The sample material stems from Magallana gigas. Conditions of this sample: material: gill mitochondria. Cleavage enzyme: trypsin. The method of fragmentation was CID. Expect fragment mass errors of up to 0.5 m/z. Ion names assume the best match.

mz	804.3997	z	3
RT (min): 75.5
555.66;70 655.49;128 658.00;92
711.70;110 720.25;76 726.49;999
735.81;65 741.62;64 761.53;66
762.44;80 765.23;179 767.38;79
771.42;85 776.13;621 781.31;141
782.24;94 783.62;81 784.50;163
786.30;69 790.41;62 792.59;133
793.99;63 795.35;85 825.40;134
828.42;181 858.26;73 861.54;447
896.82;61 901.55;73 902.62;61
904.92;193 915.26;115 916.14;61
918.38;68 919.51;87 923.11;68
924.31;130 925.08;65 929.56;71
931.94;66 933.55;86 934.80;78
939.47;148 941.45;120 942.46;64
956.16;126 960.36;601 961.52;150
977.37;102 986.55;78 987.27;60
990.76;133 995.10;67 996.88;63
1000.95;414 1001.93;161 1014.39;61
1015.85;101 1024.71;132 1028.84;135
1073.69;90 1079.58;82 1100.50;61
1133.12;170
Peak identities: y7 771.42, y8 828.42, y9 941.45, y14++ 726.49, y15++ 776.13, y16++ 825.40, b7 762.44, b8 861.54, b9 960.36, b15++ 792.59, b22++ 1133.12, b15-H2O++ 783.62, b9 M+1 961.52
Best hit: GITFEDVVVPAENVLGSEGM(+15.99)GFK, probability 90%
Chemical formula: C107H167N25O36S | Share of listed intensity explained: 43% | Backbone bonds with an ion: 7 of 22 | Organism: Magallana gigas | Order taken from the database: G1-V7, P10-V14, S17-F22